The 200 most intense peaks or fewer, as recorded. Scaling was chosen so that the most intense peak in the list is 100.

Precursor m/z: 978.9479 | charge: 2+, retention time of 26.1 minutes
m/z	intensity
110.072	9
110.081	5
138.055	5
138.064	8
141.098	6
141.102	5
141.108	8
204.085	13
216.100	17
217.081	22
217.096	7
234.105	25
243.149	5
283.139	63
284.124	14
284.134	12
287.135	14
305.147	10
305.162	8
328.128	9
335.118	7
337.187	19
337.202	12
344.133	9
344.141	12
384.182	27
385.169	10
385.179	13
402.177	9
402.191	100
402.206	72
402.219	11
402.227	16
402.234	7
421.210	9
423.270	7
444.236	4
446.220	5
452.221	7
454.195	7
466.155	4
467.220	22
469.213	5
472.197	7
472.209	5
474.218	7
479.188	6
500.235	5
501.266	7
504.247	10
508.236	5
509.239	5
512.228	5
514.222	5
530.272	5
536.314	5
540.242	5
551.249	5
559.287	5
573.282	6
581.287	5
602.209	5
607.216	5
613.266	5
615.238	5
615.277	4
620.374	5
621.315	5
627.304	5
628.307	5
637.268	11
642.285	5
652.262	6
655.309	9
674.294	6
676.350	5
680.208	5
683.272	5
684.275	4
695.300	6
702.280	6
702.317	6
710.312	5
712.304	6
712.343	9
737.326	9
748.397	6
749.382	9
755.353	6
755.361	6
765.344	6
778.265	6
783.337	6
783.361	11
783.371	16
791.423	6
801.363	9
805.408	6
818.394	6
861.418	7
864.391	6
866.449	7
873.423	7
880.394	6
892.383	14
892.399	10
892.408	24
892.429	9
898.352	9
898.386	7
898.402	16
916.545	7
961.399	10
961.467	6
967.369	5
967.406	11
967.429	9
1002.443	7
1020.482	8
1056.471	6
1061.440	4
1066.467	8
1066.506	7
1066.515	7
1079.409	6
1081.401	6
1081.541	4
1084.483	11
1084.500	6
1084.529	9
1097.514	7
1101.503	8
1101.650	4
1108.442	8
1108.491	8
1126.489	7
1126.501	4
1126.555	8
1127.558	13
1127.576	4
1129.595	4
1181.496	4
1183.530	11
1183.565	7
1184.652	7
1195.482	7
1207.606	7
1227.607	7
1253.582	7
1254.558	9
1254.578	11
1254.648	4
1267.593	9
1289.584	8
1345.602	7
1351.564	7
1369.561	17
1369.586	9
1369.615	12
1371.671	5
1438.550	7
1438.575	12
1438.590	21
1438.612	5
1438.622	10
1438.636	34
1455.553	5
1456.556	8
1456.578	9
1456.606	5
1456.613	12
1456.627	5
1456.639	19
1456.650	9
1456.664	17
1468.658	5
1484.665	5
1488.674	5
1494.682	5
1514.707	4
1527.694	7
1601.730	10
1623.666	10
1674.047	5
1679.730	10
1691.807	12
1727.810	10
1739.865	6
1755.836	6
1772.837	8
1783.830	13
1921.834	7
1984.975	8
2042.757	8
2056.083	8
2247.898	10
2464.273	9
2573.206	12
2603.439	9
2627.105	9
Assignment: DDLQPWHSFGADSVPANT 99%
PTMs: none
Molecular formula: C86H121N23O30
Monoisotopic mass: 1955.8650 Da
Intensity explained: 24%
Bond coverage: 11 of 17
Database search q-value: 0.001
Species: Homo sapiens
Precursor neutral mass: 1955.881 Da
Order taken from the database: D1-L3, P5-H7, S8-F9, N17-T18
Fragment assignments:
m/z 234.11: y2
m/z 305.15: y3
m/z 402.19: y4
m/z 501.27: y5
m/z 344.14: b3
m/z 472.20: b4
m/z 892.40: b7
m/z 1126.50: b9
m/z 1183.53: b10
m/z 1254.56: b11
m/z 1369.59: b12
m/z 1456.61: b13
m/z 216.10: y2-H2O
m/z 217.08: y2-NH3
m/z 287.14: y3-H2O
m/z 384.18: y4-H2O
m/z 385.17: y4-NH3
m/z 1468.66: y14-NH3
m/z 454.20: b4-H2O
m/z 551.25: b5-H2O
m/z 737.33: b6-H2O
m/z 961.40: b8-H2O
m/z 1108.49: b9-H2O
m/z 1351.56: b12-H2O
m/z 1438.59: b13-H2O
m/z 283.14: int PAN
m/z 110.07: imm. H

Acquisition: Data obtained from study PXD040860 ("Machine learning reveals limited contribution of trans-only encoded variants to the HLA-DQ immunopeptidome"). The origin of the sample is Homo sapiens. The sample: run type: fraction series; strain: IHW09072; material: HLA-homozygous B lymphoblastoid cells; medium: RPMI with 15% fetal bovine serum and sodium pyruvate; extract: HLA-DQ-bound peptides (SPVL3 antibody affinity eluate); fraction: RP-HPLC fraction 22. No protease was used to prepare these peptides. Source instrument: TripleTOF 5600.